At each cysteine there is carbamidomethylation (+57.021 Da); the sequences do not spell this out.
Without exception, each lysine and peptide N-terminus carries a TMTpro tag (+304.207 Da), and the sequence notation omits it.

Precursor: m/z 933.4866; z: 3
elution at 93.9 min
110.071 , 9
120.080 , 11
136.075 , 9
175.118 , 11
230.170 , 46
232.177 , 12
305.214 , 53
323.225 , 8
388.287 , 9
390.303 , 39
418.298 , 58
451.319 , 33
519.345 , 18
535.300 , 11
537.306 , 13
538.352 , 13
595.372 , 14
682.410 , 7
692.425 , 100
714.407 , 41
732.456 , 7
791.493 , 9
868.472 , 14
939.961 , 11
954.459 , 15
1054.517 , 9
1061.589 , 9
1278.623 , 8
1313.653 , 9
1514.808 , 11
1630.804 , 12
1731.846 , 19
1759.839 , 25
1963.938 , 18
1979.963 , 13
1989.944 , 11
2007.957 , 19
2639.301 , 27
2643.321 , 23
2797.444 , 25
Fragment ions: imm. F 120.080, imm. Y 136.075, intact tag 305.214, a1 390.303, b1 418.298, y1 451.319, b2 519.345, y2 538.352, y3 595.372, b3 682.410, y4 692.425, y5 791.493, b5 868.472, y11 1514.808, a14 1731.846, b14 1759.839, a16 1979.963, b16-18 1989.944, b16 2007.957
Possible sequences:
1) ITYGETGGNSPVQEFTVPGSK with a sodium ion in place of a proton (+21.982 Da) (unlocalised) 90%
Source protein: Fibronectin (Fn1, P11276); Organism: Mus musculus; Precursor neutral mass: 2797.438 Da

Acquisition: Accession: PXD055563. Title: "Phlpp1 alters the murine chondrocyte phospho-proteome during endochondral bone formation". The sample comes from Mus musculus. Recorded for this sample: material: chondrocytes; extract: total protein (unenriched); fraction: 05. Proteolysis was carried out with trypsin. Acquired on Orbitrap Fusion Lumos.